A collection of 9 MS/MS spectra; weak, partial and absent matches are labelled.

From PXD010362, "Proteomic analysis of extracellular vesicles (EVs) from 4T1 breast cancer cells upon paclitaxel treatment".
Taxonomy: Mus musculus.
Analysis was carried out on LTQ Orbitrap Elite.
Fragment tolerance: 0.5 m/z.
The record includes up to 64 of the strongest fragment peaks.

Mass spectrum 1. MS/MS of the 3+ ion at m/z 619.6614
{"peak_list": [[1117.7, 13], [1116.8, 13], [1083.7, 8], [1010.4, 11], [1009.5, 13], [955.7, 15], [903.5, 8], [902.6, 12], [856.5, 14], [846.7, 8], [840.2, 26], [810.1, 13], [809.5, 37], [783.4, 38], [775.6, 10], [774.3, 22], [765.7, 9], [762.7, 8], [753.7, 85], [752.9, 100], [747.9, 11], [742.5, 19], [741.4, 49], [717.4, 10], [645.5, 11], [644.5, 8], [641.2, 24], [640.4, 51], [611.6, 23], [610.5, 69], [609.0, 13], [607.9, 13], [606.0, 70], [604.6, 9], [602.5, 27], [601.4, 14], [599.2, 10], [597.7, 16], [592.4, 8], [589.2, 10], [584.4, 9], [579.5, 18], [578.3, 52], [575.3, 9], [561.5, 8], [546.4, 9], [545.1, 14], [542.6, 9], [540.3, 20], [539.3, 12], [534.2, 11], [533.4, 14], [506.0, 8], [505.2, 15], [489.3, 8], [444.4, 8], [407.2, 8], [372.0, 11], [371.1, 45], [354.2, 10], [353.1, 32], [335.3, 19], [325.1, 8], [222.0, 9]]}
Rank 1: (-h2o)-EKLPQPVQVDPVTHC(cam)K, probability 99%
Identified fragments: 222.0 is b2-18 | 335.3 is b3-18 | 353.1 is b3 | 354.2 is b3 isotope | 371.1 is y6^2 | 444.4 is y3 | 542.6 is y9^2 | 545.1 is y4 | 561.5 is b5-17 | 578.3 is b5 | 579.5 is b5 isotope | 640.4 is y11^2 | 644.5 is y5 | 741.4 is y6 | 742.5 is y6 isotope | 752.9 is y13^2 | 774.3 is b7 | 809.5 is y14^2 | 856.5 is y7 | 902.6 is b8 | 903.5 is b8 isotope | 1083.7 is y9 | 1116.8 is b10

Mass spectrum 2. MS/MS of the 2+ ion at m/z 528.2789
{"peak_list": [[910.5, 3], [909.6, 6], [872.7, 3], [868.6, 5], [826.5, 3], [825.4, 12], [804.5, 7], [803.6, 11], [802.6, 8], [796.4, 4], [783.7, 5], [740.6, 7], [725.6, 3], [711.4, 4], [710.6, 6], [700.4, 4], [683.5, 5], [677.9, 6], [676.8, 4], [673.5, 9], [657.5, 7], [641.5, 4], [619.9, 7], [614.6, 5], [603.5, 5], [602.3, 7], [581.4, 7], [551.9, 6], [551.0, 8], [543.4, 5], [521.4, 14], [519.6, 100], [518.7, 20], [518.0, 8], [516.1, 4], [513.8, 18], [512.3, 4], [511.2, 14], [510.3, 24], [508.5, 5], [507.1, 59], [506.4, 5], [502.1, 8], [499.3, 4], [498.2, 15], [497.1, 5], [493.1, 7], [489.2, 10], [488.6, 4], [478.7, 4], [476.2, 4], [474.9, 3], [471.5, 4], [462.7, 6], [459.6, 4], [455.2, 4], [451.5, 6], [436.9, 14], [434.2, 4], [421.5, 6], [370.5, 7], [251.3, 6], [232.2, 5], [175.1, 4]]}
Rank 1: (ac)-NPAERADLK, probability 90%
Identified fragments: 519.6 is prec-18^2 | 602.3 is y5 | 796.4 is b7 | 802.6 is y7

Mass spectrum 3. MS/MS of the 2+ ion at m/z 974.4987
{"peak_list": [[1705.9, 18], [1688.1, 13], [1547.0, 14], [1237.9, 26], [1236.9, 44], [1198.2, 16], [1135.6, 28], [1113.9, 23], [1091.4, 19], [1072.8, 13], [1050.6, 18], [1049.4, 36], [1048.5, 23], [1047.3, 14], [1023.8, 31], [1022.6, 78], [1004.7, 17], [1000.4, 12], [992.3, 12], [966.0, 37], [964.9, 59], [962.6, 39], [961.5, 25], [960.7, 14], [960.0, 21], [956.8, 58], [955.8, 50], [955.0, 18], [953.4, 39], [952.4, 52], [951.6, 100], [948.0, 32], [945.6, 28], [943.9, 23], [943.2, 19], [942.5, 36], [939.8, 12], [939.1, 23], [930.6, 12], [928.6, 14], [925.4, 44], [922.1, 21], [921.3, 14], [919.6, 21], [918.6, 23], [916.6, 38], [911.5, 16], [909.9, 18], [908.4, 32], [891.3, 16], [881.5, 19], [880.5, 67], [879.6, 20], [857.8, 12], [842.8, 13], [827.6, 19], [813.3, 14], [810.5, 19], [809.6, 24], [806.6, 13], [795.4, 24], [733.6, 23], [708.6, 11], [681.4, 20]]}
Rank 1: (-nh3)-QAAASATQTIAAAQHAASAPK, probability 99%
Identified fragments: 681.4 is y7 | 733.6 is y15^2 | 795.4 is b9-18 | 809.6 is y8 | 813.3 is b9 | 880.5 is y9 | 881.5 is y9 isotope | 908.4 is b10-18 | 951.6 is y10 | 952.4 is y10 isotope | 1022.6 is y11 | 1135.6 is y12 | 1236.9 is y13 | 1237.9 is y13 isotope | 1547.0 is b17

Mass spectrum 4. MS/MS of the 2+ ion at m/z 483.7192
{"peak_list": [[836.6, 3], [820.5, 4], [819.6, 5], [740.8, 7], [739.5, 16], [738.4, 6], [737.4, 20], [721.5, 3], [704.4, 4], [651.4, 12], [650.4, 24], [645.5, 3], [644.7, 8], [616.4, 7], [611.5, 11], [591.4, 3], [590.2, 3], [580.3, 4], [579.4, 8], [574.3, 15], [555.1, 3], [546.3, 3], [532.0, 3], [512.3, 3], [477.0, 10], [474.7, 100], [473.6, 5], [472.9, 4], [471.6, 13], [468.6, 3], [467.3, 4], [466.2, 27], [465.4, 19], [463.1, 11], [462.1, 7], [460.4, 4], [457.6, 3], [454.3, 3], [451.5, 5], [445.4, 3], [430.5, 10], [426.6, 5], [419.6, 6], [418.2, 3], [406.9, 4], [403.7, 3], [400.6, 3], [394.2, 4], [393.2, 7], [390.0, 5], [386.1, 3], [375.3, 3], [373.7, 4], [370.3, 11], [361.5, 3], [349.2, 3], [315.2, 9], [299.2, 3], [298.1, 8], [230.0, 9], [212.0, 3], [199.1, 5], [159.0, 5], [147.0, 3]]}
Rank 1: not identified

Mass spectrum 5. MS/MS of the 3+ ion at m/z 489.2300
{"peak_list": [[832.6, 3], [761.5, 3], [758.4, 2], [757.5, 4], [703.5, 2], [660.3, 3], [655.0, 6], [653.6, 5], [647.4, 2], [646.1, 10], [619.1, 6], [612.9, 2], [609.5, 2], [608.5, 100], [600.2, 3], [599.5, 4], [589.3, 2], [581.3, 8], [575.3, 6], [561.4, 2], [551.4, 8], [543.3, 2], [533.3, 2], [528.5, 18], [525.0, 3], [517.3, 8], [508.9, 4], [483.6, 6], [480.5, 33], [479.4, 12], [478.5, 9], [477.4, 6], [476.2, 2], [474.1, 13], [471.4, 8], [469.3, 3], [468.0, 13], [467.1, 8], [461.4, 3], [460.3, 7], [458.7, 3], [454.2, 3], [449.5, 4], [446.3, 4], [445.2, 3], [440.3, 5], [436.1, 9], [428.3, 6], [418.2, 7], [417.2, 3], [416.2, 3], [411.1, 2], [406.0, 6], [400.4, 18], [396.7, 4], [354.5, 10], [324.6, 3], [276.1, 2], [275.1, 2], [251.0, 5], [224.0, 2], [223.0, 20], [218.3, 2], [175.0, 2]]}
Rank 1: no peptide assigned

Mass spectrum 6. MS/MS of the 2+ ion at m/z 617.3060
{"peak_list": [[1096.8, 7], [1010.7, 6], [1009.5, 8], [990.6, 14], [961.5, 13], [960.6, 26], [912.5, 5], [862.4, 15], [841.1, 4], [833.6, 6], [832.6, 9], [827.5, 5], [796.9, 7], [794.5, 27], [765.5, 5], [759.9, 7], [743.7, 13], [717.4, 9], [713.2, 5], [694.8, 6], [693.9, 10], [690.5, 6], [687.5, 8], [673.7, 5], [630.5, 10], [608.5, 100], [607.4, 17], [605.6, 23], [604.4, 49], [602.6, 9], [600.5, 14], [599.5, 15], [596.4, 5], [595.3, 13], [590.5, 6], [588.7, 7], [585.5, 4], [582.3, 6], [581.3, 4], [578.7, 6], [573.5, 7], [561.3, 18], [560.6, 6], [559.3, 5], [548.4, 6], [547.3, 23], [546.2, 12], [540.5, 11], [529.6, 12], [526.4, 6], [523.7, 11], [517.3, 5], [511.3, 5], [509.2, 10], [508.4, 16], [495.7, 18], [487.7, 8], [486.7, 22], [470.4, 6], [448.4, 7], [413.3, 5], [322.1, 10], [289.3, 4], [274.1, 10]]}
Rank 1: unidentified

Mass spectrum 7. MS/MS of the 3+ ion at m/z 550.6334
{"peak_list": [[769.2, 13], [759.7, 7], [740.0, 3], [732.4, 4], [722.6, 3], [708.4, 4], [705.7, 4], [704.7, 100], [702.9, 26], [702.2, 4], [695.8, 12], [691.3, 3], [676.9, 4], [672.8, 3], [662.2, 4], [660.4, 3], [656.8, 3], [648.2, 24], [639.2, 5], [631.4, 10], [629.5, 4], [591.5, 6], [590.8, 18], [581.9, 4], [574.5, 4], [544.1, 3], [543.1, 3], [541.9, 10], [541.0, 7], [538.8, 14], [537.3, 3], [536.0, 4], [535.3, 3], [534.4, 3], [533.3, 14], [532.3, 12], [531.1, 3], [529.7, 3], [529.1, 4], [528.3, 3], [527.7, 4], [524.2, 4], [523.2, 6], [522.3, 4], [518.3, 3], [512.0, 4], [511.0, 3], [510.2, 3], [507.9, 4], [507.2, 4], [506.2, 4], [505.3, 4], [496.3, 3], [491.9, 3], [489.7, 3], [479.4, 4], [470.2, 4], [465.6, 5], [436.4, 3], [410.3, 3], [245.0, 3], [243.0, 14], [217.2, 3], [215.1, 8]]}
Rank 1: unknown

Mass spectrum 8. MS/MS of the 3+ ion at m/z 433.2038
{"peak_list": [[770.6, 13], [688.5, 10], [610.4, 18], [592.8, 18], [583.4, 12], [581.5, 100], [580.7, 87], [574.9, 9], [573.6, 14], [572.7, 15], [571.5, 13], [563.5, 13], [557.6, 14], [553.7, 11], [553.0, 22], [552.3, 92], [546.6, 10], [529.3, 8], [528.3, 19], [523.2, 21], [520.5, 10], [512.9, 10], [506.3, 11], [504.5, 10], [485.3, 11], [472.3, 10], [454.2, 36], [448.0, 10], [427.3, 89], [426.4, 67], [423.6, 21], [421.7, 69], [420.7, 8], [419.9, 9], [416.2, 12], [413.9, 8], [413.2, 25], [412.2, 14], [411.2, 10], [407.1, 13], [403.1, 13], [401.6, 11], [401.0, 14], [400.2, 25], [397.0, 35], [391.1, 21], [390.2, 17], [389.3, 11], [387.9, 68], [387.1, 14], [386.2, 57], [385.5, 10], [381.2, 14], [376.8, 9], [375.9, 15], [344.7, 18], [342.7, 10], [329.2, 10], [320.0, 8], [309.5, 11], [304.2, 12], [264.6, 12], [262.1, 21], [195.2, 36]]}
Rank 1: HGPVHC(cam)SHGPGR, probability 99%
Identified fragments: 195.2 is b2 | 329.2 is y3 | 344.7 is b6^2 | 386.2 is y4 | 387.1 is y4 isotope | 387.9 is y11^3 or b7^2 | 391.1 is b4 | 427.3 is prec-18^3 | 454.2 is y8^2 | 485.3 is b9^2 | 523.2 is y5 | 528.3 is b5 | 529.3 is b5 isotope | 552.3 is y10^2 | 580.7 is y11^2 | 610.4 is y6

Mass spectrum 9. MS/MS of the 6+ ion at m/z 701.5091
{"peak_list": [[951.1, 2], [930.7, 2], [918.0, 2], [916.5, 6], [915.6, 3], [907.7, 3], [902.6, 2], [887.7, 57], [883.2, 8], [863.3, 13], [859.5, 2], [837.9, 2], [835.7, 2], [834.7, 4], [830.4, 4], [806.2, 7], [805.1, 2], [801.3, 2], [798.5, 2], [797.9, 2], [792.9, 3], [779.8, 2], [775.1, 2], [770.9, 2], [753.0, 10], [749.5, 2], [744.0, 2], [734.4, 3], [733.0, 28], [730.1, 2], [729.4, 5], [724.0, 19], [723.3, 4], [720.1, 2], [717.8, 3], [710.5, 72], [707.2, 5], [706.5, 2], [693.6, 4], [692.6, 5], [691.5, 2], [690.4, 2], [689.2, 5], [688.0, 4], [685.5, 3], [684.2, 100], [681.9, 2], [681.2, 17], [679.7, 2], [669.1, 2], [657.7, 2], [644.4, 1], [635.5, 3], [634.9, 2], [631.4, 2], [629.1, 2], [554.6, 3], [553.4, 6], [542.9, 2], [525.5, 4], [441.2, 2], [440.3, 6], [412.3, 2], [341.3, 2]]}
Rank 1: no peptide assigned